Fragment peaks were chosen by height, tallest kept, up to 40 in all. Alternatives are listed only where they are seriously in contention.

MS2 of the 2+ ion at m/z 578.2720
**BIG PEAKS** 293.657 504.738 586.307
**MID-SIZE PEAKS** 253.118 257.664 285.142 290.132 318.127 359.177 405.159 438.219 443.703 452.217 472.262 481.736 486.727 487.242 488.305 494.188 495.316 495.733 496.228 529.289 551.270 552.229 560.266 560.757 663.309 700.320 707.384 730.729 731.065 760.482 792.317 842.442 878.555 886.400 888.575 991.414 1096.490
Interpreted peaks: 253.118 (y(2) +SF), 586.307 (b(5)), 293.657 (b(5)^2), 359.177 (b(6)^2 +M), 452.217 (b(7)^2 +W), 495.733 (b(8)^2 +S), 552.229 (y(4)-H2O), 285.142 (b(5)-NH3^2), 700.320 (b(6)-NH3), 886.400 (b(7)-NH3), 443.703 (b(7)-NH3^2), 486.727 (b(8)-H2O^2), 290.132 (internal MW-CO), 318.127 (internal MW), 405.159 (internal MWS)
Call: RRSADMWSF
Conf.: very high
Molecular formula: C50H74N16O14S; Matched intensity: 49%; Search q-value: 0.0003; Taxon: Homo sapiens; Neutral mass: 1154.529 Da; Order not fixed by the main ion series: R1-D5

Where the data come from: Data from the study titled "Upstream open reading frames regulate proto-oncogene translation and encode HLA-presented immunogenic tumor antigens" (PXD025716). Derived from Homo sapiens. Protease treatment was omitted before the peptides were measured. These are CID spectra.